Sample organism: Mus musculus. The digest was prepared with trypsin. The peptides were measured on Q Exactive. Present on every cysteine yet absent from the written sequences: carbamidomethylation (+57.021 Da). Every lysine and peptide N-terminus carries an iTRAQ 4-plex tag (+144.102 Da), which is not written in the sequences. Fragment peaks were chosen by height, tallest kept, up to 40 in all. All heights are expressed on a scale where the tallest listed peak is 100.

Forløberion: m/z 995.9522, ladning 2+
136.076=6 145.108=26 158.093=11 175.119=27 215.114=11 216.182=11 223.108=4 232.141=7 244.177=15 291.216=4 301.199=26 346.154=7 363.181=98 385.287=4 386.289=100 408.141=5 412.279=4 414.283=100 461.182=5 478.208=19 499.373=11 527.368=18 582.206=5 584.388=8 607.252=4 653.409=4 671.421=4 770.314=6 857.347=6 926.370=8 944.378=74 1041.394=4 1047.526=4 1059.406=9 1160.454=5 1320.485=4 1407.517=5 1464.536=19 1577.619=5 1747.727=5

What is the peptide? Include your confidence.
VGLIGSCTN[Deamidated]SSYEDMGR
Confidence: confident
Alternatives: none close

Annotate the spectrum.
ion	m/z
y1	175.119
y2	232.141
y3	363.181
y4	478.208
y5	607.252
y6	770.314
y7	857.347
y8	944.378
y9	1059.406
y10	1160.454
y11	1320.485
y12	1407.517
y13	1464.536
y14	1577.619
y16	1747.727
b1	244.177
b2	301.199
b3	414.283
b4	527.368
b5	584.388
b6	671.421
b9	1047.526
y1-NH3	158.093
y2-NH3	215.114
y3-NH3	346.154
y4-NH3	461.182
y8-H2O	926.370
y9-H2O	1041.394
b6-H2O	653.409
a1	216.182
a3	386.289
a4	499.373
YED internal	408.141
Y immonium	136.076
cleaved tag	145.108

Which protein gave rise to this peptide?
Aconitate hydratase, mitochondrial (Aco2, Q99KI0), residues 379 to 395.

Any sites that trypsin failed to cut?
Missed sites: 0.

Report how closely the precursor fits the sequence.
Theoretical m/z 995.9520; mass error +0.2 ppm.

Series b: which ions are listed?
b1, b2, b3, b4, b5, b6 and b9.